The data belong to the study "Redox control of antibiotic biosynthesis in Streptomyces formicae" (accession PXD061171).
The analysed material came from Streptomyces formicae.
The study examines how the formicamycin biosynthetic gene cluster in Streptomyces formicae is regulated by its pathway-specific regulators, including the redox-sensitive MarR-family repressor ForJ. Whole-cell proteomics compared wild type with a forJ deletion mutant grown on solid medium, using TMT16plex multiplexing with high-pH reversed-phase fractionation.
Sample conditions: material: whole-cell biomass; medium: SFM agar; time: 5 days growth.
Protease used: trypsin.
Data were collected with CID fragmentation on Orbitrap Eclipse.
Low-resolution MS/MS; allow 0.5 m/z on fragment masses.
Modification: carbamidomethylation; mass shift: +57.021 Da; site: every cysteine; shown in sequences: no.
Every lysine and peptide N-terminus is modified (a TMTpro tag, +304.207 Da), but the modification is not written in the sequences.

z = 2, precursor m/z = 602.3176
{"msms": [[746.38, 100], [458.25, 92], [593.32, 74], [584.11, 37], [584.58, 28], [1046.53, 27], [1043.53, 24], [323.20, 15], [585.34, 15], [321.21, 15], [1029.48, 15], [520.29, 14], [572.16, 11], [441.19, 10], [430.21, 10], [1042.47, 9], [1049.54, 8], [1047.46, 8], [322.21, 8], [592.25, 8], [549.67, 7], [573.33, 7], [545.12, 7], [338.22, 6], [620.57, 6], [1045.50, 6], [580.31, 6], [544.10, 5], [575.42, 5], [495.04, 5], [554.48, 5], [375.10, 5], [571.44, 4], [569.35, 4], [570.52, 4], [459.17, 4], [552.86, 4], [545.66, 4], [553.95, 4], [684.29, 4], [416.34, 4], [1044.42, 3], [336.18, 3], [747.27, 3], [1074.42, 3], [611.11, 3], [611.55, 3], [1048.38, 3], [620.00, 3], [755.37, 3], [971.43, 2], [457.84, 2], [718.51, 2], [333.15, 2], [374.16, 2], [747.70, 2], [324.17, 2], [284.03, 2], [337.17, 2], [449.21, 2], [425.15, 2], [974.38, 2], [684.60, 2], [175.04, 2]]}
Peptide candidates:
#1 GSAPEPGER, probability 98%
Mods: only the fixed ones
Calculated monoisotopic mass: 1202.6216 Da
Precursor mass error: -0.8 ppm
Intensity explained: 47%
Bond coverage: 4 of 8
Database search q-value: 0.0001
Source protein: 2OG-Fe dioxygenase family protein (KY5_4561, A0A291QD02)
Location: 234-242
Precursor neutral mass: 1202.621 Da
Fragment annotation:
ion	m/z
y1	175.04
y4-NH3	441.19
b2	449.21
y4	458.25
y4 M+1	459.17
b3	520.29
y5-H2O	569.35
p-H2O(2+)	593.32
y6	684.29
b5	746.38
b5 M+1	747.27
y7	755.37
b8	1029.48